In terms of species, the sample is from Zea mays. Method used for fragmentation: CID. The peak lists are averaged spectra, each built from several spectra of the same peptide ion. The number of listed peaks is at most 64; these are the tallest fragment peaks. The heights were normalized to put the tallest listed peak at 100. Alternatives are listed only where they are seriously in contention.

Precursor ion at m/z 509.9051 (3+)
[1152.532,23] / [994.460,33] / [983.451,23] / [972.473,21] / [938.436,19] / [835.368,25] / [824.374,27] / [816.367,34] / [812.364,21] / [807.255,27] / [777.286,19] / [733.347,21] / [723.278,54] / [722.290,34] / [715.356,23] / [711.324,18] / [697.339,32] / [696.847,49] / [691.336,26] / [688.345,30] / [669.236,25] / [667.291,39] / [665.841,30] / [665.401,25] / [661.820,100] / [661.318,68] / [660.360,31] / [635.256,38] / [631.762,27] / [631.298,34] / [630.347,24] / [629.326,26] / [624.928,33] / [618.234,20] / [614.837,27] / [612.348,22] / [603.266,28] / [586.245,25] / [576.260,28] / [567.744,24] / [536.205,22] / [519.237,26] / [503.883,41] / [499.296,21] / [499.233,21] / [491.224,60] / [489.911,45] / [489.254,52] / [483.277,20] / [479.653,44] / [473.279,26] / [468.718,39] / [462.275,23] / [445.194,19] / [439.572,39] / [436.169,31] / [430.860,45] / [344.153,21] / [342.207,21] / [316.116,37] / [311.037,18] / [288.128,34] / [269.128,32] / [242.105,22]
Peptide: GFTANTTLSHYC[+57.0215]R
Probability: 0.99
Other candidates: none
Modifications: carbamidomethylation on C12
Molecular formula: C65H98N20O21S
Theoretical neutral mass: 1526.6936 Da
Explained intensity: 20%
From protein: Ribulose bisphosphate carboxylase large chain (rbcL, P00874)
Residues: 273-285
Residues whose order the peaks leave open: G1-A4, H10-R13
Ion assignments: 491.224: b5; 503.883: p-H2O 3+; 468.718: y7 2+; 635.256: y4; 722.290: y5; 288.128: b3-H2O; 603.266: y10-NH3 2+; 576.260: y9 2+; 519.237: y8 2+; 835.368: y6; 567.744: y9-NH3 2+; 618.234: y4-NH3